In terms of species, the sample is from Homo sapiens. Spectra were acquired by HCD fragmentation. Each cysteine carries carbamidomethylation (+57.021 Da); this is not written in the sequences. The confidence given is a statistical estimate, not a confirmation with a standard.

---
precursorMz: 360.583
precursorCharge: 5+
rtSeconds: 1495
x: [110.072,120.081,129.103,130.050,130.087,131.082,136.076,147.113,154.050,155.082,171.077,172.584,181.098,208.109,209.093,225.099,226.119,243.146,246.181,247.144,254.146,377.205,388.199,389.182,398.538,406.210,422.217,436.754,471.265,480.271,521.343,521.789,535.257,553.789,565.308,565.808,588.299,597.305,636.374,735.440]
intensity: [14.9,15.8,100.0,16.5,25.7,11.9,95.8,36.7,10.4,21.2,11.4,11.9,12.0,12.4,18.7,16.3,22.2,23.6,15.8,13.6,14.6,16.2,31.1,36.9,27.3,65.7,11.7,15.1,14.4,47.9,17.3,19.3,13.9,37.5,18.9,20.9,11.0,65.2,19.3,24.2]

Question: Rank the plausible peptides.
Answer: KNYEASM[Oxidation]SHVDKFVK (0.99)

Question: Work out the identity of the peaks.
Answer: imm(H) at 110.072 | imm(F) at 120.081 | y1-H2O at 129.103 | y1-NH3 at 130.087 | imm(Y) at 136.076 | y1 at 147.113 | int(SH) at 225.099 | b2-NH3 at 226.119 | b2 at 243.146 | y2 at 246.181 | int(FV) at 247.144 | b3-H2O at 388.199 | b3-NH3 at 389.182 | y10+++ at 398.538 | b3 at 406.210 | y11+++ at 422.217 | y7++ at 436.754 | y8-H2O++ at 471.265 | y8++ at 480.271 | y4 at 521.343 | y9-CH4SO++ at 521.789 | b4 at 535.257 | y9++ at 553.789 | y10-CH4SO++ at 565.308 | y10-CH4SO++ 13C at 565.808 | y10-H2O++ at 588.299 | y10++ at 597.305 | y5 at 636.374 | y6 at 735.440

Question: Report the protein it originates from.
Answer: Inositol polyphosphate-5-phosphatase A (INPP5A, Q14642), residues 59 to 73.